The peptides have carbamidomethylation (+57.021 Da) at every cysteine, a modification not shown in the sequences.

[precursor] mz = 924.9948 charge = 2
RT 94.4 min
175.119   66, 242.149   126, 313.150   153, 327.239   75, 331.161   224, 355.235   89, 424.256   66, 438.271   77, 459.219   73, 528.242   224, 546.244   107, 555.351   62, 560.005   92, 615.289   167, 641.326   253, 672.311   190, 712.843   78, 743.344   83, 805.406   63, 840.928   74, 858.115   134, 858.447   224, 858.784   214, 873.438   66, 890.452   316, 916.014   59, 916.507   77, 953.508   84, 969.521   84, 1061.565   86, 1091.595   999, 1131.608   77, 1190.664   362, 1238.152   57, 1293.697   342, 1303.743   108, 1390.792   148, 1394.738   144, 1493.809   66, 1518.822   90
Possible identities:
- [Carbamyl]-SSIQSIVPALEIANAHR, fairly confident
Matched intensity: 45%; From protein: 60 kDa heat shock protein, mitochondrial (HSPD1, P10809); Residues: 252-268; Measured neutral mass: 1847.975 Da
Peak identities:
y1	175.119
IQ internal	242.149
b3-H2O	313.150
b3	331.161
b4	459.219
b5-H2O	528.242
b6-H2O	641.326
y10	1091.595
y11	1190.664
y12	1303.743
y13	1390.792

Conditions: This sample is of Homo sapiens origin. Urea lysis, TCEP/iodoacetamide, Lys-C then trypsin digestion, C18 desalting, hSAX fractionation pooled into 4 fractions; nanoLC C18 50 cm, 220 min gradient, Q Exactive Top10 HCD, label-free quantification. Conditions of this sample: strain: NB4; material: cells; medium: RPMI-1640; method: label-free nanoLC-MS/MS, Q Exactive, Top10 HCD. Fragmentation was done with HCD.